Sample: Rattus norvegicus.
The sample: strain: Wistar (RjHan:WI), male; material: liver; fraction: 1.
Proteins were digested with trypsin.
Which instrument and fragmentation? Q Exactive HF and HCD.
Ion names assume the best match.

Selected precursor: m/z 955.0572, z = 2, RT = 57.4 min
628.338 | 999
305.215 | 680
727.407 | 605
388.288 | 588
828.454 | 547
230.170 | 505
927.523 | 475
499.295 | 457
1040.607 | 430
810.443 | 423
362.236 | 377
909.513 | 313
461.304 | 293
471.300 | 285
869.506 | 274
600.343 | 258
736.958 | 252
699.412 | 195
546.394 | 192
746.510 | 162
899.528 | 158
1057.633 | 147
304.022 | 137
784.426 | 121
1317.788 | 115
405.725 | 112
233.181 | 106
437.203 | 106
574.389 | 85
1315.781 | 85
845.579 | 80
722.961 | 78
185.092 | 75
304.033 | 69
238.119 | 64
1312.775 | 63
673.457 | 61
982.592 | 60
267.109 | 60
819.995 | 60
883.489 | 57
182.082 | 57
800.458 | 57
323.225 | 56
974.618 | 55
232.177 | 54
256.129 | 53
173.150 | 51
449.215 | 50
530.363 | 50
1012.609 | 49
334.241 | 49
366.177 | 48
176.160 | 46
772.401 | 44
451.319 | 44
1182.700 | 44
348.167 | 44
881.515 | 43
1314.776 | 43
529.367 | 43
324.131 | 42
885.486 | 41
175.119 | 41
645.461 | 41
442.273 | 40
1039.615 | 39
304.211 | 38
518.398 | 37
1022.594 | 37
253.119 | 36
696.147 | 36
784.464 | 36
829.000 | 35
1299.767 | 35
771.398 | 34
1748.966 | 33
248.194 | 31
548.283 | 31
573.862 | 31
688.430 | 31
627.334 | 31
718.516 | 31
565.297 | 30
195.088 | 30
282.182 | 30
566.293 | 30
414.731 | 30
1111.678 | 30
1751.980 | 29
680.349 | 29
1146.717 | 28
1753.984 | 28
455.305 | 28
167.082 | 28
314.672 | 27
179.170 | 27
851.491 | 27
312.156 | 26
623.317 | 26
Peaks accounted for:
| m/z | ion |
|---|---|
| 182.082 | y1 |
| 253.119 | y2 |
| 437.203 | y4 |
| 869.506 | y5 |
| 982.592 | y6 |
| 1182.700 | y8 |
| 362.236 | b1 |
| 499.295 | b2 |
| 628.338 | b3 |
| 727.407 | b4 |
| 828.454 | b5 |
| 927.523 | b6 |
| 1040.607 | b7 |
| 736.958 | b8²⁺ |
| 829.000 | b10²⁺ |
| 851.491 | y5-H2O |
| 810.443 | b5-H2O |
| 909.513 | b6-H2O |
| 1022.594 | b7-H2O |
| 819.995 | b10-H2O²⁺ |
| 334.241 | a1 |
| 471.300 | a2 |
| 600.343 | a3 |
| 699.412 | a4 |
| 800.458 | a5 |
| 899.528 | a6 |
| 1012.609 | a7 |
| 167.082 | int PS-H2O |
| 185.092 | int PS |
| 238.119 | int PSA-H2O |
| 256.129 | int PSA |
| 267.109 | int HE |
| 348.167 | int HEV-H2O |
| 366.177 | int HEV |
| 518.398 | int LK(tmtpro)-CO |
| 530.363 | int K(tmtpro)P |
| 546.394 | int LK(tmtpro) |
| 645.461 | int VLK(tmtpro) |
| 688.430 | int K(tmtpro)PSA |
| 746.510 | int TVLK(tmtpro) |
| 305.215 | intact tag |
ID: (tmtpro)-GHEVTVLK(tmtpro)PSAY - 0.99
Mods: a TMTpro tag on the N-terminus and a TMTpro tag on K8; Molecular formula: C75[13C]14H143N17[15N]4O24; Calculated monoisotopic mass: 1908.0966 Da; Intensity explained: 66%; Bonds covered: 10 of 11; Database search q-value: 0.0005; Measured neutral mass: 1908.100 Da; Peptide ends: one end was not made by the enzyme; Stretches of unproven order: P9-S10